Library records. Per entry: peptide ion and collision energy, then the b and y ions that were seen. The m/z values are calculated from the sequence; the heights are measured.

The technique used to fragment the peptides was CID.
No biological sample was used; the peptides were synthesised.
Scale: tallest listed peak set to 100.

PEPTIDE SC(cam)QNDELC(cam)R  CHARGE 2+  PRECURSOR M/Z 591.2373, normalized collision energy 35
175.119	7.00 = y1
248.070	35.01 = b2
289.142	1.00 = y4++
335.150	47.00 = y2
376.129	11.00 = b3
448.234	37.99 = y3
467.706	21.00 = y7++
490.171	11.00 = b4
547.721	16.00 = y8++
577.276	35.01 = y4
605.198	14.00 = b5
692.303	31.01 = y5
734.241	6.00 = b6
806.346	64.01 = y6
847.325	14.00 = b7
934.405	100.00 = y7
1007.356	11.00 = b8

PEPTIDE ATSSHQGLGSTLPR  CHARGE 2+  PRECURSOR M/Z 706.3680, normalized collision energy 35
272.172	21.00 = y2
385.256	8.00 = y3
420.204	2.00 = b9++
464.764	1.00 = y9++
484.215	16.00 = b5
486.303	9.00 = y4
533.294	39.99 = y10++
573.336	12.00 = y5
576.810	21.00 = y11++
612.274	37.01 = b6
620.326	26.00 = y12++
630.357	60.99 = y6
669.295	8.00 = b7
670.849	14.00 = y13++
743.441	14.00 = y7
782.379	29.00 = b8
800.462	100.00 = y8
839.401	7.00 = b9
926.433	4.00 = b10
928.521	75.00 = y9
1027.480	5.00 = b11
1065.580	17.00 = y10
1140.564	22.00 = b12
1152.612	4.00 = y11
1237.617	2.00 = b13
1239.644	4.00 = y12

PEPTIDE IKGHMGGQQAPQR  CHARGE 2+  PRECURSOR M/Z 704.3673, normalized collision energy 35
341.179	6.00 = b7++
400.230	43.99 = y3
436.267	11.00 = b4
471.267	23.00 = y4
486.738	3.00 = y9++
555.267	18.01 = y10++
567.307	30.00 = b5
583.778	100.00 = y11++
599.326	12.00 = y5
617.311	7.00 = b12++
624.329	16.00 = b6
647.825	46.00 = y12++
681.350	5.00 = b7
727.385	9.00 = y6
784.406	17.00 = y7
809.409	10.00 = b8
841.427	68.99 = y8
937.467	13.00 = b9
972.468	49.00 = y9
1008.504	25.00 = b10
1105.557	5.00 = b11
1109.527	9.00 = y10
1166.548	23.00 = y11
1233.616	3.00 = b12
1294.643	2.00 = y12

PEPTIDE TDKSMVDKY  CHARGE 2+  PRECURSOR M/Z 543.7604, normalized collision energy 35
182.081	15.00 = y1
217.082	8.00 = b2
310.176	37.01 = y2
328.160	2.00 = y5++
345.177	11.00 = b3
389.176	2.00 = b7++
425.203	23.00 = y3
432.209	11.00 = b4
435.723	100.00 = y7++
453.223	24.00 = b8++
493.237	16.00 = y8++
524.271	17.00 = y4
563.249	14.00 = b5
655.312	21.00 = y5
662.318	48.00 = b6
742.344	66.02 = y6
777.345	75.98 = b7
870.439	18.01 = y7
905.440	31.01 = b8
985.466	1.00 = y8

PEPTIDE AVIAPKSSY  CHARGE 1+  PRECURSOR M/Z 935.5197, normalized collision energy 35
355.234	2.00 = b4
452.287	1.00 = b5
484.240	6.00 = y4
580.382	4.00 = b6
581.293	100.00 = y5
652.330	26.00 = y6
667.414	15.00 = b7
754.446	14.00 = b8
765.414	9.00 = y7

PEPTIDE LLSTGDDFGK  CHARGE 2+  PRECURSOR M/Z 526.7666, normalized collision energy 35
227.175	25.00 = b2
314.207	4.00 = b3
351.203	4.00 = y3
413.682	2.00 = y8++
415.255	2.00 = b4
581.257	2.00 = y5
638.278	10.00 = y6
702.330	3.00 = b7
739.326	11.00 = y7
826.358	100.00 = y8
939.442	2.00 = y9